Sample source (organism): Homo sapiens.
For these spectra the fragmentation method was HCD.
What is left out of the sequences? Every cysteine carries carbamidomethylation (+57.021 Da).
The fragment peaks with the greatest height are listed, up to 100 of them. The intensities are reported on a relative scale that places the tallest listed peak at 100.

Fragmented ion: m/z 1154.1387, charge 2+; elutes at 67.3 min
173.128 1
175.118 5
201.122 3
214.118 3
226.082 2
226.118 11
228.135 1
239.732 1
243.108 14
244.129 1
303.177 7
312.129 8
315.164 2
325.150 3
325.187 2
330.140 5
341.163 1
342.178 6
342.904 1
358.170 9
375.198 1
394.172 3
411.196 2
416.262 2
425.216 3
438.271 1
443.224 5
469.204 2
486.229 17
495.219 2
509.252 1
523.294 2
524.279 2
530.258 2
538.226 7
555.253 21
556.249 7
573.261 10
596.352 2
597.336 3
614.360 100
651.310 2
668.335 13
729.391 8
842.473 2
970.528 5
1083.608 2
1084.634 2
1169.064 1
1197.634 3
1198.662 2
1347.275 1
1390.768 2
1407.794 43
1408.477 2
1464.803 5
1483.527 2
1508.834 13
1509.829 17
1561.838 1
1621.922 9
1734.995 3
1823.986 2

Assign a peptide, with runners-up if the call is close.
(carb)-TVNQSLLTPLNLQIDPTIQR (very strong, 99%)

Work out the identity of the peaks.
ion	m/z
SL-CO internal	173.128
y1	175.118
SL internal	201.122
VN internal	214.118
b2-H2O	226.118
LN internal	228.135
NQ internal	243.108
b2	244.129
y2	303.177
NQS-H2O internal	312.129
PLN internal	325.187
NQS internal	330.140
VNQ internal	342.178
b3	358.170
y3	416.262
PLNL internal	438.271
NQSL internal	443.224
b4-NH3	469.204
b4	486.229
b5-H2O	555.253
b5	573.261
y5-H2O	596.352
y5-NH3	597.336
y5	614.360
b6-H2O	668.335
y6	729.391
y7	842.473
y8	970.528
y9	1083.608
y12-NH3	1390.768
y12	1407.794
y13	1508.834
y13 iso1	1509.829
b14-NH3	1561.838
y14	1621.922
y15	1734.995

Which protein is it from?
Keratin, type II cytoskeletal 6A (KRT6A, P02538), residues 139 to 158.

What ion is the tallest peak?
The signal at m/z 614.360 corresponds to y5, namely the last 5 residues (PTIQR), charge 1+.